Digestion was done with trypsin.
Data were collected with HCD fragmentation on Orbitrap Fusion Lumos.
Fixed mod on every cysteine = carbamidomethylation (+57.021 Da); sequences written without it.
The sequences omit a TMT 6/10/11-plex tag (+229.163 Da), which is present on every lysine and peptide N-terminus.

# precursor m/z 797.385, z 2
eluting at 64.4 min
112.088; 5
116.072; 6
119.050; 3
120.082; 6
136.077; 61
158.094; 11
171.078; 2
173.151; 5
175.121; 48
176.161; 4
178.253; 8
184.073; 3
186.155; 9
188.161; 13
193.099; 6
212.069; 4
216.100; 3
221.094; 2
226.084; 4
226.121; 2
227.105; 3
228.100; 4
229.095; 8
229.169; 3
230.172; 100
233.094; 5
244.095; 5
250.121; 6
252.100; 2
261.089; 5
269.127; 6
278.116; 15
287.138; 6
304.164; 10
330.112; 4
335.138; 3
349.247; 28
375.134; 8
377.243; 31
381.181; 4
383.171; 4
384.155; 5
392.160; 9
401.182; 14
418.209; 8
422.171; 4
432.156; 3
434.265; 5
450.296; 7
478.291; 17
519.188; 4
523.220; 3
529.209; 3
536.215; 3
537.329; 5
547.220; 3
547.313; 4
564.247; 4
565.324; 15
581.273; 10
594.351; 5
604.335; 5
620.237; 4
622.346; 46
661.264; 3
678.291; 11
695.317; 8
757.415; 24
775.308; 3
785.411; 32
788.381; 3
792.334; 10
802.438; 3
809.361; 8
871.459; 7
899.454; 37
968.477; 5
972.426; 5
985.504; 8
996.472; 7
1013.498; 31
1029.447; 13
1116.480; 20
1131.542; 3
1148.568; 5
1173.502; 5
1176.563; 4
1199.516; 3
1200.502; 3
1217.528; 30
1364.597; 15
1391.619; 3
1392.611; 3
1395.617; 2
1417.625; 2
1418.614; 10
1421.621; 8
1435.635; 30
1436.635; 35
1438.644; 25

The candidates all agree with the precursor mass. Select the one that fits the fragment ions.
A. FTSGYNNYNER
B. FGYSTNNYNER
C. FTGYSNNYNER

Choice A, FTSGYNNYNER.

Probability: 0.99
Explained peaks: 230.172 tag ion, 136.077 immonium Y, 175.121 y1+, 622.346 b4+, 899.454 b6+, 785.411 b5+, 1013.498 b7+, 377.243 b1+, 1217.528 y10+, 349.247 a1+, 757.415 a5+, 1116.480 y9+, 478.291 b2+, 565.324 b3+, 278.116 YN internal, 401.182 y3-NH3+, 1029.447 y8+, 678.291 y5-NH3+, 158.094 y1-NH3+, 792.334 y6-NH3+, 304.164 y2+, 581.273 y4+, 392.160 YNN internal, 229.095 NN internal, 985.504 a7+, 418.209 y3+, 695.317 y5+, 809.361 y6+, 871.459 a6+, 450.296 a2+, 996.472 b7-NH3+, 250.121 YN-CO internal, 193.099 GY-CO internal, 120.082 immonium F, 287.138 y2-NH3+, 537.329 a3+, 244.095 NE internal, 1148.568 a8+, 112.088 immonium R-NH3, 594.351 a4+, 604.335 b4-H2O+, 972.426 y7+, 1176.563 b8+, 422.171 SGYN internal, 547.313 b3-H2O+, 226.084 NE-H2O internal, 564.247 y4-NH3+, 1200.502 y10-NH3+, 216.100 NE-CO internal, 335.138 GYN internal, 1199.516 y10-H2O+, 788.381 parent-H2O++, 221.094 GY internal